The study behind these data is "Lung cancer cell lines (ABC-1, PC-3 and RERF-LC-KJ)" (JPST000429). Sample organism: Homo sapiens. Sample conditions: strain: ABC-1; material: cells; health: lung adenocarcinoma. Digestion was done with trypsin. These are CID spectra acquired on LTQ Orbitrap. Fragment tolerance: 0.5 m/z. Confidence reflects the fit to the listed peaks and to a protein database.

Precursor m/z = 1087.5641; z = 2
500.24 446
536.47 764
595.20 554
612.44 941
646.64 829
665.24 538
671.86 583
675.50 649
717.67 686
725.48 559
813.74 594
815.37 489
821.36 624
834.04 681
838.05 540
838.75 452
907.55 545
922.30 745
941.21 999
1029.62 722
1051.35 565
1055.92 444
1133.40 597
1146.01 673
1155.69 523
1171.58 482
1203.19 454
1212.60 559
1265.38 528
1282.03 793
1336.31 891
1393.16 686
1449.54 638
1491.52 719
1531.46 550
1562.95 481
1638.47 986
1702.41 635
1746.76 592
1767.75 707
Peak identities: 665.24 -> y5; 907.55 -> y7; 1336.31 -> y11; 1449.54 -> y12; 1562.95 -> y13; 1746.76 -> y15; 1767.75 -> b16; 595.20 -> b6-NH3; 821.36 -> b8-NH3; 725.48 -> b7 or y12²⁺
First choice: NEALIALLNEGEELEELM(ox)K
Certainty: 0.90
Competing matches: nothing close
PTMs: oxidation on M18
Formula: C93H156N22O35S
Calculated mass: 2173.0824 Da
Share of listed intensity explained: 24%
Protein: Plastin-1 (PLS1, Q14651)
Taxon: Homo sapiens
Measured neutral mass: 2173.114 Da